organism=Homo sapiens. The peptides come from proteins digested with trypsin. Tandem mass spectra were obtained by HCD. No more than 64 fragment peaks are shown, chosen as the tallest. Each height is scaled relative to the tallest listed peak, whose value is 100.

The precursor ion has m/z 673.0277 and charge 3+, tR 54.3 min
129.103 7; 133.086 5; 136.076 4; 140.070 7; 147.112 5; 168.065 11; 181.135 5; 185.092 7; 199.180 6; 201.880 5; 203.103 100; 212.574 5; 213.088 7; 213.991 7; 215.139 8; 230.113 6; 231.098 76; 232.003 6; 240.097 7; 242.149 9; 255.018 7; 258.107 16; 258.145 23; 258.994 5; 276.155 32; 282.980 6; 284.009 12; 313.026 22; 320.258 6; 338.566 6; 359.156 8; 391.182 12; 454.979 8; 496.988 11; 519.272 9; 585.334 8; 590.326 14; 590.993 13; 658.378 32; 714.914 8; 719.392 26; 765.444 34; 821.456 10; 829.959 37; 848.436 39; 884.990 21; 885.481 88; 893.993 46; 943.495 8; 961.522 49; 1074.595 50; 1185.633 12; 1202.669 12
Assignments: 147.112 -> y1 +K, 276.155 -> y2 +E, 391.182 -> y3 +D, 519.272 -> y4 +K, 719.392 -> y6 +TV, 848.436 -> y7 +E, 961.522 -> y8 +I, 1074.595 -> y9 +I, 1202.669 -> y10 +Q, 658.378 -> y11++ +L, 714.914 -> y12++ +L, 765.444 -> y13++ +T, 829.959 -> y14++ +E, 893.993 -> y15++ +Q, 231.098 -> b2 +TE, 359.156 -> b3 +Q, 129.103 -> y1-H2O, 258.145 -> y2-H2O, 943.495 -> y8-H2O, 1185.633 -> y10-NH3, 821.456 -> y14-NH3++, 884.990 -> y15-H2O++, 885.481 -> y15-NH3++, 213.088 -> b2-H2O, 203.103 -> a2, 215.139 -> internal TL, 230.113 -> internal EQ-CO, 240.097 -> internal EQ-H2O, 242.149 -> internal LQ, 258.107 -> internal EQ
Suggested sequence: TEQETLLQIIETVKDEK (99%)
Monoisotopic mass: 2016.0627 Da | Order not shown by the fragments: T1-E2, T12-V13